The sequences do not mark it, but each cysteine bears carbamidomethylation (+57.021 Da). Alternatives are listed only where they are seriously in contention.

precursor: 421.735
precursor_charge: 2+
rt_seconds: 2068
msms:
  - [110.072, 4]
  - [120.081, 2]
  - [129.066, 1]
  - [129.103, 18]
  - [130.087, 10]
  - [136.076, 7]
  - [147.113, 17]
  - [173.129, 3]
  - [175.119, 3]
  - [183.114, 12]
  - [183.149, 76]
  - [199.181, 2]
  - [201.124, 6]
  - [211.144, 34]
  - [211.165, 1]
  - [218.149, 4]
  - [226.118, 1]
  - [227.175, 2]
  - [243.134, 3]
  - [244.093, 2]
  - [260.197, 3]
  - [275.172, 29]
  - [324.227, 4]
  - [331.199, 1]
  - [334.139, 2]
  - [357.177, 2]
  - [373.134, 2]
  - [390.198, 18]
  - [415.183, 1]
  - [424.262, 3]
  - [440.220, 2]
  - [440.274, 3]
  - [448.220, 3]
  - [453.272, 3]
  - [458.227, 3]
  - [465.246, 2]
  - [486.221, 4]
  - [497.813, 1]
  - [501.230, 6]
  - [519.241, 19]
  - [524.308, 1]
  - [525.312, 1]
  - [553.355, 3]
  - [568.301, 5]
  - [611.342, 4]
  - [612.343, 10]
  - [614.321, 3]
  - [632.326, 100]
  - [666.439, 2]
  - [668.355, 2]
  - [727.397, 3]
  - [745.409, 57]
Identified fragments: 632.326 is y6, 183.149 is a2, 745.409 is y7, 211.144 is b2, 275.172 is y3, 519.241 is y5, 129.103 is y1-H2O, 390.198 is y4, 147.113 is y1, 130.087 is y1-NH3, 201.124 is y2-NH3, 501.230 is y5-H2O, 568.301 is b5, 324.227 is b3, 218.149 is y2, 453.272 is b4, 614.321 is y6-H2O, 243.134 is internal LE, 727.397 is y7-H2O, 199.181 is internal LL-CO, 244.093 is internal N(deam)GA, 227.175 is internal LL, 373.134 is internal EN(deam)GA, 415.183 is internal LEN(deam)G, 129.066 is internal GA
Peptide call: PLLEN(deam)GAK [high, 99%]
Modifications: deamidation on N5
Calculated mass: 841.4545 Da
Matched intensity: 83%

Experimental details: Origin (species): Homo sapiens. The enzyme used for digestion was trypsin. The peptide ions were fragmented by HCD.